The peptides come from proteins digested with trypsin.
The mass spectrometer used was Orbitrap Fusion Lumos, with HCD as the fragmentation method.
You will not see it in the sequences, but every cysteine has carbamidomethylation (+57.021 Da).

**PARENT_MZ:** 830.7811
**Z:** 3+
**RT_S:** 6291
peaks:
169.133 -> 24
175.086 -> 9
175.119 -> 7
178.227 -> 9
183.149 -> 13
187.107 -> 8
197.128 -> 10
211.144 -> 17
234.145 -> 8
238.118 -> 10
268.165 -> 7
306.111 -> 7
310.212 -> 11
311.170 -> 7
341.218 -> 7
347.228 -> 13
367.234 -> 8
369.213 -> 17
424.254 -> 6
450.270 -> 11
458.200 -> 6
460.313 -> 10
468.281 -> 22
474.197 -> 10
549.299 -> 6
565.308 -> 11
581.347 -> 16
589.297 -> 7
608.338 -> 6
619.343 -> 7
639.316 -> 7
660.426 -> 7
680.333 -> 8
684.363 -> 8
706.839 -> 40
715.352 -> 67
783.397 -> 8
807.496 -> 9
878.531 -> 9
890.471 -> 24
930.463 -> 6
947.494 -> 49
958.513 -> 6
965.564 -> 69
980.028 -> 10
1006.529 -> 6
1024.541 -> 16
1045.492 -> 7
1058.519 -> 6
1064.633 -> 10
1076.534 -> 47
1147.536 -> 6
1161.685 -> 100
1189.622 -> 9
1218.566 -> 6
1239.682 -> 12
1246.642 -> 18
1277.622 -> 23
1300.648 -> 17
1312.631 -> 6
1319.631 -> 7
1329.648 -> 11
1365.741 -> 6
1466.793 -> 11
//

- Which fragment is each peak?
  y2 at 234.145, b3-H2O at 238.118, int(TGM(ox)) at 306.111, int(PLV) at 310.212, a4 at 341.218, y3 at 347.228, b4 at 369.213, b5-H2O at 450.270, y4 at 460.313, b5 at 468.281, y11^2 at 581.347, b7-H2O at 608.338, y6 at 660.426, y7 at 807.496, y8 at 878.531, y9 at 965.564, b11-H2O at 1006.529, b11 at 1024.541, y10 at 1064.633, y11 at 1161.685, b14 at 1329.648, y13 at 1365.741, y14 at 1466.793

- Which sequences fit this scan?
  #1 GTPLVSANQGVTGM(ox)PVSAFTVILSK [near certain, 99%]

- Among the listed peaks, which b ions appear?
  b4, b5, b11 and b14.